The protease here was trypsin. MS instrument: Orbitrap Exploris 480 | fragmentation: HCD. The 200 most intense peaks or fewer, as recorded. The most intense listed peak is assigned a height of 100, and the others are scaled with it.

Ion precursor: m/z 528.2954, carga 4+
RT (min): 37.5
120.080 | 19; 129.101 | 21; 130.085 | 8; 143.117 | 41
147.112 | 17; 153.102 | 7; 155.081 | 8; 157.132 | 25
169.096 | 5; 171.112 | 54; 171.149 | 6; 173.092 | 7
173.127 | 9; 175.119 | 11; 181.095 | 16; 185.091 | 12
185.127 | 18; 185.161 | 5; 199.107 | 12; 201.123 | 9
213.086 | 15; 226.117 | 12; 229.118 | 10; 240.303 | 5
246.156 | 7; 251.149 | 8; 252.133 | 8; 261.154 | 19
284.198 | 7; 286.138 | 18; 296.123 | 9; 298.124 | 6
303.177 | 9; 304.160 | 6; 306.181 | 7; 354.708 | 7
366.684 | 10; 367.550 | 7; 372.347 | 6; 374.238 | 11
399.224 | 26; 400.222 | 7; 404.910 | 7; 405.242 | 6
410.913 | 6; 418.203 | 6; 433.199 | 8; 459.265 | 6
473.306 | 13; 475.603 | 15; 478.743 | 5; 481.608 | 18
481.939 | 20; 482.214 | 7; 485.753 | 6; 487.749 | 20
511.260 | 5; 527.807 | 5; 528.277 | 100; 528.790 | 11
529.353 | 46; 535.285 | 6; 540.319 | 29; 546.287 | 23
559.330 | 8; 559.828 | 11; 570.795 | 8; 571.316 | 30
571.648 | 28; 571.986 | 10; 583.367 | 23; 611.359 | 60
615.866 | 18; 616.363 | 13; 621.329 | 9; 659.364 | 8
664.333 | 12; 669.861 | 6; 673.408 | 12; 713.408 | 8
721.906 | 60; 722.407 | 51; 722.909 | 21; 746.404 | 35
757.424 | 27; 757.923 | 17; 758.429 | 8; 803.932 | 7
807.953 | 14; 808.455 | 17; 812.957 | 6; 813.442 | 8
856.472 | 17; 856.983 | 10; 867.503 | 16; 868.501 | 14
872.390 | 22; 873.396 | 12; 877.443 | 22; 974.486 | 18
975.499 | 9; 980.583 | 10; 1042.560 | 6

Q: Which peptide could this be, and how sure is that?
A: LGLDPTAPDIHLGHTVVLNK, very high

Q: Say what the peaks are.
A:
- y1-18, 129.101
- y1-17, 130.085
- a2, 143.117
- y1, 147.112
- b2-18, 153.102
- b2, 171.112
- y2, 261.154
- b3, 284.198
- int(GLD), 286.138
- y3, 374.238
- b4, 399.224
- y11^3+, 410.913
- y4, 473.306
- y13^3+, 481.608
- y13^3+ 13C, 481.939
- y10^2+, 559.330
- y10^2+ 13C, 559.828
- y16^3+, 571.316
- y16^3+ 13C, 571.648
- y16^3+ 13C2, 571.986
- y11^2+, 615.866
- y11^2+ 13C, 616.363
- y13^2+, 721.906
- y13^2+ 13C, 722.407
- y13^2+ 13C2, 722.909
- y14^2+, 757.424
- y14^2+ 13C, 757.923
- y14^2+ 13C2, 758.429
- y15^2+, 807.953
- y15^2+ 13C, 808.455
- y16^2+, 856.472
- y8, 867.503
- y8 13C, 868.501
- y9, 980.583

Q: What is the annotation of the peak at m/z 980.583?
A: The identity of the m/z 980.583 peak is y9: the last 9 residues (LGHTVVLNK), charge 1+.

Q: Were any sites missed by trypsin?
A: It has none.

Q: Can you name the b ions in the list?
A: b2, b3 and b4.